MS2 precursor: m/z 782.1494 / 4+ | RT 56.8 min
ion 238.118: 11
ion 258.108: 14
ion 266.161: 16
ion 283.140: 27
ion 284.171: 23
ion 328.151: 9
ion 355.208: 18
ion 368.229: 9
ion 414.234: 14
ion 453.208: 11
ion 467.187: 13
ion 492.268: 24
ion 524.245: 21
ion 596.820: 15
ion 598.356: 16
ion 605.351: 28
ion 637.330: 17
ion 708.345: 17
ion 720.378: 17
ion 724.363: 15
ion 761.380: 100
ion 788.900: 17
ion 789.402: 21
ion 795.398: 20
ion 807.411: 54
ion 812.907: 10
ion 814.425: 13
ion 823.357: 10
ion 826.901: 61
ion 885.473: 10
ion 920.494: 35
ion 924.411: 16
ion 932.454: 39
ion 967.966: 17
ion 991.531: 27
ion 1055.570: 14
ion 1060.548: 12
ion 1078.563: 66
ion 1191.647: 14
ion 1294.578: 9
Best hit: KVADALTN(deam)AVAHVDDMPNALSALSDLHAHK (firm)
Modified residues: deamidation on N8; Molecular formula: C134H217N39O45S; Monoisotopic mass: 3124.5611 Da; Precursor mass error: +2.3 ppm; Matched intensity: 80%; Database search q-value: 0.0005; Protein match: Hemoglobin subunit alpha (HBA1, P69905); Organism: Homo sapiens; Neutral mass: 3124.568 Da
Fragment assignments:
761.380 → b15++
1078.563 → y10+
826.901 → b16++
807.411 → y7+
932.454 → b18++
920.494 → y8+
605.351 → y5+
991.531 → y9+
283.140 → internal-PNA
492.268 → y4+
284.171 → y2+
789.402 → y7-H2O+
355.208 → y3+
967.966 → b19++
720.378 → y6+
266.161 → y2-H2O+
598.356 → b6+
596.820 → b12++
258.108 → internal-ADA
414.234 → b4+
1055.570 → b11+
1191.647 → y11+
814.425 → b8+
467.187 → internal-HVDD
1060.548 → y10-H2O+
453.208 → internal-SDLH
885.473 → b9+

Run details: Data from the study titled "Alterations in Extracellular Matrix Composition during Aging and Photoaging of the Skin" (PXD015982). The sample derives from Homo sapiens. Sample conditions: material: skin, inner arm (sun-protected); extract: cellular fraction (NaCl/CHAPS). Proteins were cut into peptides with trypsin. Spectrometer: LTQ Orbitrap Velos.